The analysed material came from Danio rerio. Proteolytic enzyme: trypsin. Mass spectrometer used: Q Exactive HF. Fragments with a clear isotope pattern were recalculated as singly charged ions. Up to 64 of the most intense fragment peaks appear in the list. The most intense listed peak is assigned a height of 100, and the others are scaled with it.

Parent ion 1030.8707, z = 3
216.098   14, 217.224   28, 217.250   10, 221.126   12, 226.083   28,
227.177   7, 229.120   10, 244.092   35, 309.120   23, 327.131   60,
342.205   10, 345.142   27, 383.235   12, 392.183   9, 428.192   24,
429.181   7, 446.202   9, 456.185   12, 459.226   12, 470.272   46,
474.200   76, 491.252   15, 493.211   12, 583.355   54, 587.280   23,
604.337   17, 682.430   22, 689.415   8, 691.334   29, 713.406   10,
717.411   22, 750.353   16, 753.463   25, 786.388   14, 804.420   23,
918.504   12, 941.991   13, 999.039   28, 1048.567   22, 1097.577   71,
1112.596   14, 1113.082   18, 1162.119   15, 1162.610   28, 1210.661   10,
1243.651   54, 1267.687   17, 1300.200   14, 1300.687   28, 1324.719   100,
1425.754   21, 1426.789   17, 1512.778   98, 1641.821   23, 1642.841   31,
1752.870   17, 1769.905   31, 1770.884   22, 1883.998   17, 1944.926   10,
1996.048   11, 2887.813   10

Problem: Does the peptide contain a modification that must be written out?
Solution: No, nothing to report.

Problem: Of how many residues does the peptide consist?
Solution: 28 amino acid residues.

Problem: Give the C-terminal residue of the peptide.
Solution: Lysine, K.

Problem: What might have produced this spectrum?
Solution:
1) ENTFLYVEVLLQESTGGLSQEAVLSHVK - very high

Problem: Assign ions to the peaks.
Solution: 216.098 -> a(2), 226.083 -> b(2)-18, 244.092 -> b(2), 327.131 -> b(3)-18, 345.142 -> b(3), 383.235 -> y(3), 470.272 -> y(4), 474.200 -> b(4)-18, 583.355 -> y(5), 587.280 -> b(5)-18, 682.430 -> y(6), 750.353 -> b(6)-18, 753.463 -> y(7), 941.991 -> y(18)^2+, 1097.577 -> y(10), 1112.596 -> y(21)^2+, 1162.119 -> y(22)^2+, 1210.661 -> y(11), 1243.651 -> y(23)^2+, 1267.687 -> y(12), 1300.200 -> y(24)^2+, 1324.719 -> y(13), 1425.754 -> y(14), 1512.778 -> y(15), 1641.821 -> y(16), 1752.870 -> y(17)-17, 1769.905 -> y(17), 1996.048 -> y(19)

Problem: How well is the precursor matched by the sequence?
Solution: Referenced to the computed m/z of 1030.8713, the error is -0.6 ppm.

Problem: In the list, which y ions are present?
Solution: y3, y4, y5, y6, y7, y10, y11, y12, y13, y14, y15, y16, y17, y18, y19, y21, y22, y23 and y24.

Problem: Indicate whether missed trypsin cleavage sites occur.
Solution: No, none.

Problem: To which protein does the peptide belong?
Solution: Complement C5 (c5, E7FCV2), residues 318 to 345.